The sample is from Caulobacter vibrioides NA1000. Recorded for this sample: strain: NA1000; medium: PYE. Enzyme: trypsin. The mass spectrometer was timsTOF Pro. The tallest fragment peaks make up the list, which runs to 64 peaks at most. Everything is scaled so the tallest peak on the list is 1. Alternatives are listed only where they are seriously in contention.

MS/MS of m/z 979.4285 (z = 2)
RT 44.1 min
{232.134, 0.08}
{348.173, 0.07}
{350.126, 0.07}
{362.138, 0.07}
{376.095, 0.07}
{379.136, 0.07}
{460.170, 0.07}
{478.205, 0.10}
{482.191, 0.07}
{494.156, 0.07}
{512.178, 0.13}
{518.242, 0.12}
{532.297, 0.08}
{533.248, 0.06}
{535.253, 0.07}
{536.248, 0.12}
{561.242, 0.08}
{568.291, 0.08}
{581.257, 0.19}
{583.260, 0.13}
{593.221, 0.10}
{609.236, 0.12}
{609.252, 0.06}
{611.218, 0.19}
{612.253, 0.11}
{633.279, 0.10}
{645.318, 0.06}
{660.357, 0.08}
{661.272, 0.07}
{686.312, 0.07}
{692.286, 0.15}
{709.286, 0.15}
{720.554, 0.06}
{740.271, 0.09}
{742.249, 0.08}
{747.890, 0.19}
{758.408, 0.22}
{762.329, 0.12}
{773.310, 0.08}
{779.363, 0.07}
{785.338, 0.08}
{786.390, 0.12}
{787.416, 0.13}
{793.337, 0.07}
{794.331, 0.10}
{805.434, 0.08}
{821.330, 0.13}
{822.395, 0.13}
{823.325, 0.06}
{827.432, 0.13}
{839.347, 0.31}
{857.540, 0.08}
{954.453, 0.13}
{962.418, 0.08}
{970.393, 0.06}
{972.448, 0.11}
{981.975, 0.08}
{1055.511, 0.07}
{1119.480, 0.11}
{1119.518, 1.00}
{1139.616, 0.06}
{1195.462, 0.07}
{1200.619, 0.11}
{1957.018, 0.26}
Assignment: MC[Carbamidomethyl]FAVTEPNSGLDTSSLE
P(correct): 0.60
Not ruled out: none of these (confidence 0.40)
Observed mass: 1956.842 Da
Ions assigned: 348.173 (y3); 518.242 (y5-H2O); 536.248 (y5); 581.257 (a5); 609.252 (b5); 633.279 (y6-H2O); 692.286 (b6-H2O); 821.330 (b7-H2O); 839.347 (b7); 1119.480 (b10-H2O); 1119.518 (y11)